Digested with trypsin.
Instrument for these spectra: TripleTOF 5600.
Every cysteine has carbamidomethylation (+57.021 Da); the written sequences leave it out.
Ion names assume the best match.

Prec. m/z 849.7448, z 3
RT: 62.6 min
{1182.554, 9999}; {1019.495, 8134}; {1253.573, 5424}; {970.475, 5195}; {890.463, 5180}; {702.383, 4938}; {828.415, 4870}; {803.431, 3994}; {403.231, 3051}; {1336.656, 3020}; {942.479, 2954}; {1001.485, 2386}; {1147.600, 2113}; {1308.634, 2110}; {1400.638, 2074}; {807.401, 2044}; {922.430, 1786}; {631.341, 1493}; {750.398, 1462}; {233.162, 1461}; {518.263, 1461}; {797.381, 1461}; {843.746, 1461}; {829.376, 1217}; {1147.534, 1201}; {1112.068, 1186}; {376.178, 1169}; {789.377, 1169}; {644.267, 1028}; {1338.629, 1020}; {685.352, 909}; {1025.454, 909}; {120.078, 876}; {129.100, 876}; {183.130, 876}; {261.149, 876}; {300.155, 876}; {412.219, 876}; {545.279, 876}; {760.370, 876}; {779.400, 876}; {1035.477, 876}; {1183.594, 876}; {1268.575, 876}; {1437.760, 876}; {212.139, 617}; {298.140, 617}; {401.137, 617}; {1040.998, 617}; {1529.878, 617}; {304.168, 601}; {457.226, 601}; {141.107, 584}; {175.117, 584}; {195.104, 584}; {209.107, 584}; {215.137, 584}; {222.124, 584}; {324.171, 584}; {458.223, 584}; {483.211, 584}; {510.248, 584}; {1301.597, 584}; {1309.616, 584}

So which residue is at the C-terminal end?
R, arginine.

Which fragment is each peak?
120.08 is immonium F, 175.12 is y1, 233.16 is a2, 300.16 is internal LDA, 403.23 is y3, 457.23 is internal IDLD, 510.25 is y9++, 518.26 is y4, 631.34 is y5, 685.35 is y6-NH3, 702.38 is y6, 750.40 is b6, 789.38 is y14++, 803.43 is y7, 807.40 is b7, 828.42 is precursor-CH4SO+++, 829.38 is b14++, 843.75 is precursor-H2O+++, 890.46 is y8, 942.48 is a8, 970.48 is b8, 1001.49 is y9-H2O, 1019.50 is y9, 1147.60 is y10, 1182.55 is b10, 1253.57 is b11, 1400.64 is b12

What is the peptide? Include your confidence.
FLDAFRGYPDAM(ox)KESTAIDLDR
Conf.: very strong

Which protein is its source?
Uncharacterized protein LOC109067517 isoform X1 (LOC109067517, A0A9Q9Y7S7), residues 214 to 235.

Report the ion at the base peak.
The peak at m/z 1182.554 is assigned to b10, which represents the first 10 residues (FLDAFRGYPD), charge 1+.

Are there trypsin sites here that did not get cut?
Yes: after R6 and K13 (2 in all).

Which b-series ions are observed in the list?
b6, b7, b8, b10, b11, b12 and b14.